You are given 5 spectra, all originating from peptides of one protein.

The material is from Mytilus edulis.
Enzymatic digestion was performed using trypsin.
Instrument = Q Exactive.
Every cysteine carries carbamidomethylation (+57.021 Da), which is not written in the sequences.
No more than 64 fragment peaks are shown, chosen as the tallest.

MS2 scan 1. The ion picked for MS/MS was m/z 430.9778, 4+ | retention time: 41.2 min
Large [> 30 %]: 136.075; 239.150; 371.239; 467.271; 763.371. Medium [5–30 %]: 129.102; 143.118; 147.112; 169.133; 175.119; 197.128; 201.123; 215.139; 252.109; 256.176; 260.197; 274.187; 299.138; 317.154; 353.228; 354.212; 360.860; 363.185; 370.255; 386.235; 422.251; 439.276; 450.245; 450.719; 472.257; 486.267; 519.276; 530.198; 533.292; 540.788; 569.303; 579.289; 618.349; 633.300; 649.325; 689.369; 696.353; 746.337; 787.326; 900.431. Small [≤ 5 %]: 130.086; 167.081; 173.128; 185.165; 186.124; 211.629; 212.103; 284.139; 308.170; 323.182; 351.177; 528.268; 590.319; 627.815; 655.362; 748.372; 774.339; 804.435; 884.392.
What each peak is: 136.075 -> immonium Y, 169.133 -> int(PV-CO), 173.128 -> int(SI-CO), 175.119 -> y1, 186.124 -> y3^2, 197.128 -> int(PV), 201.123 -> int(SI), 212.103 -> int(PN), 239.150 -> b2-NH3, 252.109 -> int(HN), 256.176 -> b2, 274.187 -> y2, 353.228 -> b3, 354.212 -> y3-NH3, 371.239 -> y3, 439.276 -> a4, 450.245 -> b4-NH3, 450.719 -> y7^2, 467.271 -> b4, 486.267 -> y4, 528.268 -> b10-NH3^2, 530.198 -> int(HNYD), 579.289 -> y10^2, 627.815 -> y11^2, 649.325 -> y5, 763.371 -> y6, 804.435 -> b8-NH3, 900.431 -> y7
Peptide call: VRPNPGSIHNYDPVR (high, 99%)

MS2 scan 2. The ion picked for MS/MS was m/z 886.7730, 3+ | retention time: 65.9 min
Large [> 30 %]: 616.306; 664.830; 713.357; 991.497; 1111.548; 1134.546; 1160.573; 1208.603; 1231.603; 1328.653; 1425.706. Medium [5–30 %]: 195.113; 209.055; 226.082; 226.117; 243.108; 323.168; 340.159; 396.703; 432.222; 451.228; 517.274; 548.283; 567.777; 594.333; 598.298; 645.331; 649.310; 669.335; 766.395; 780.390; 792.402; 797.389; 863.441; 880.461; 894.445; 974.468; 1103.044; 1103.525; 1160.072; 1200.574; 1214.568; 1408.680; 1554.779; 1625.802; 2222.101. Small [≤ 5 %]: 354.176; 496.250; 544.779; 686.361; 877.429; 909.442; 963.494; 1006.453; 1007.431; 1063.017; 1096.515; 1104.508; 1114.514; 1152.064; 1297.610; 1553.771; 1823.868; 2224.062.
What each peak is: 195.113 -> int(PP), 226.082 -> b2-NH3, 226.117 -> int(QP), 243.108 -> b2, 323.168 -> int(QPP), 340.159 -> b3, 354.176 -> int(PQQ), 451.228 -> int(PPQQ), 517.274 -> int(PPPPQ), 548.283 -> int(PPPQQ), 567.777 -> y10^2, 594.333 -> y5, 598.298 -> int(PPQQF), 616.306 -> y11^2, 645.331 -> int(PPPPQQ), 664.830 -> y12^2, 669.335 -> int(PPQQFA), 713.357 -> y13^2, 780.390 -> y7, 877.429 -> y16-H2O^2, 909.442 -> y8, 1063.017 -> y19^2, 1103.044 -> y20-NH3^2, 1111.548 -> y20^2, 1134.546 -> y10, 1160.072 -> y21^2, 1160.573 -> y21^2 isotope, 1208.603 -> y22^2, 1214.568 -> y11-NH3, 1231.603 -> y11, 1328.653 -> y12, 1408.680 -> y13-NH3, 1425.706 -> y13, 1553.771 -> y14, 2222.101 -> y20
Peptide call: NQPPPPQQFAQPPPPQEADRFSGK (high, 99%)

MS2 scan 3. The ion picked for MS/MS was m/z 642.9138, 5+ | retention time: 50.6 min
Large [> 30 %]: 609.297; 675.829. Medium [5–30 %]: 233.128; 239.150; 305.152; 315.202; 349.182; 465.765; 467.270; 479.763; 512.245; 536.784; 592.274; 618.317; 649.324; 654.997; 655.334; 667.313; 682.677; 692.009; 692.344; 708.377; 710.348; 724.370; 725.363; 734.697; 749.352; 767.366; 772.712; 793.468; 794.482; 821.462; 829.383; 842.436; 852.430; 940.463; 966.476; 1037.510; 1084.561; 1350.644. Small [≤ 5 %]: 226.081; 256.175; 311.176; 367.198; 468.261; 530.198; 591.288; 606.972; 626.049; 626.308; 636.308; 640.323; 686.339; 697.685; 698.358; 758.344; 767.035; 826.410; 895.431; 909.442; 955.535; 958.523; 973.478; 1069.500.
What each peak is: 239.150 -> b2-NH3, 256.175 -> b2, 305.152 -> y5^2, 311.176 -> b6^2, 349.182 -> y3, 467.270 -> b4, 479.763 -> b9^2, 512.245 -> y4, 530.198 -> int(HNYD), 536.784 -> b10^2, 591.288 -> y5-H2O, 592.274 -> y5-NH3, 609.297 -> y5, 618.317 -> b11^2, 649.324 -> b17^3, 667.313 -> b12-NH3^2, 675.829 -> b12^2, 692.009 -> b18^3, 692.344 -> b18^3 isotope, 708.377 -> b7, 710.348 -> y6, 724.370 -> int(PVRDQQ), 734.697 -> b19^3, 749.352 -> y7-H2O, 767.366 -> y7, 772.712 -> b20^3, 793.468 -> a8, 821.462 -> b8, 895.431 -> y8, 958.523 -> b9, 973.478 -> b17^2, 1037.510 -> b18^2, 1350.644 -> b12
Peptide call: VRPNPGSIHNYDPVRDQQQNQGTPYSSR (high, 99%)

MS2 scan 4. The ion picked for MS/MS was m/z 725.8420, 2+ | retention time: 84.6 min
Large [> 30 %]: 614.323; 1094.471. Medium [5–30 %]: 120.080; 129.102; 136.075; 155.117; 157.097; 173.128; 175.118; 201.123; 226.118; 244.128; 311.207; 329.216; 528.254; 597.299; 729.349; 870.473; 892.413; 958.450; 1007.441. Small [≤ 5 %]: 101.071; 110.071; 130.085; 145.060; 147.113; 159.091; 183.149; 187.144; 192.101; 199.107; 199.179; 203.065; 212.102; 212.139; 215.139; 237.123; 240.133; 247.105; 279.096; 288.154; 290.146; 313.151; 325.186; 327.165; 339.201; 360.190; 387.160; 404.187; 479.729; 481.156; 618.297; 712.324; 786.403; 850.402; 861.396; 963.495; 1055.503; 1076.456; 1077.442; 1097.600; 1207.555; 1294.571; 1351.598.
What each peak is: 129.102 -> a2, 136.075 -> immonium Y, 145.060 -> int(GS), 157.097 -> b2, 173.128 -> int(SI-CO), 175.118 -> y1, 201.123 -> int(SI), 203.065 -> int(SD), 226.118 -> b3-H2O, 244.128 -> b3, 279.096 -> int(DY), 288.154 -> int(SIS), 290.146 -> y2, 325.186 -> int(PIN), 339.201 -> b4-H2O, 387.160 -> y3-NH3, 404.187 -> y3, 481.156 -> int(SDYD), 597.299 -> y5-NH3, 614.323 -> y5, 712.324 -> y6-NH3, 729.349 -> y6, 892.413 -> y7, 1007.441 -> y8, 1076.456 -> y9-H2O, 1077.442 -> y9-NH3, 1094.471 -> y9, 1207.555 -> y10, 1351.598 -> y12
Peptide call: VGSISDYDPINDR (high, 99%)
Apparently also in the isolation window: YTLVKPNSGCPPGWAEGWR [z=3] - 618.297 -> y5, 861.396 -> y7, 958.450 -> y8, 1055.503 -> y9

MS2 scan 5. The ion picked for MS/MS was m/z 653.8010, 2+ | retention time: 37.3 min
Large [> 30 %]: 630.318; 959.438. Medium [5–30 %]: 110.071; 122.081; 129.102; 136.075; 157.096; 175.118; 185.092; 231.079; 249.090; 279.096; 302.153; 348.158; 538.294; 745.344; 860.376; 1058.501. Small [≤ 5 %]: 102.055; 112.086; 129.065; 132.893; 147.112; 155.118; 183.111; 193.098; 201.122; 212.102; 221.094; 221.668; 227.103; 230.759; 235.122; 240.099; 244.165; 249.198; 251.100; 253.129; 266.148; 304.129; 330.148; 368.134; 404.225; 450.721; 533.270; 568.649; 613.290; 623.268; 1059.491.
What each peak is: 102.055 -> immonium E, 112.086 -> immonium R-NH3, 175.118 -> y1, 183.111 -> int(TV-H2O), 185.092 -> b2-CH4SO, 201.122 -> int(TV), 221.094 -> a2, 227.103 -> int(PE), 231.079 -> b2-H2O, 249.090 -> b2, 330.148 -> b3-H2O, 348.158 -> b3, 404.225 -> y3, 533.270 -> y4, 613.290 -> y5-NH3, 630.318 -> y5, 745.344 -> y6, 860.376 -> y7, 959.438 -> y8, 1058.501 -> y9
Peptide call: M(+15.99)TVVDDPETQR (high, 99%)

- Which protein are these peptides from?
  LIM and SH3 domain protein Lasp,LIM zinc-binding domain-containing Nebulette,LIM and SH3 domain protein 1 (MEDL_34503, A0A8S3SQT2).

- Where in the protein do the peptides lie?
  MTVVDDPETQR (98-108), VRPNPGSIHNYDPVR (207-221), VRPNPGSIHNYDPVRDQQQNQGTPYSSR (207-234), VGSISDYDPINDR (257-269), NQPPPPQQFAQPPPPQEADRFSGK (286-309).

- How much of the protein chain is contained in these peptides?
  The sequence coverage is 76 of 354 residues, equal to 21%.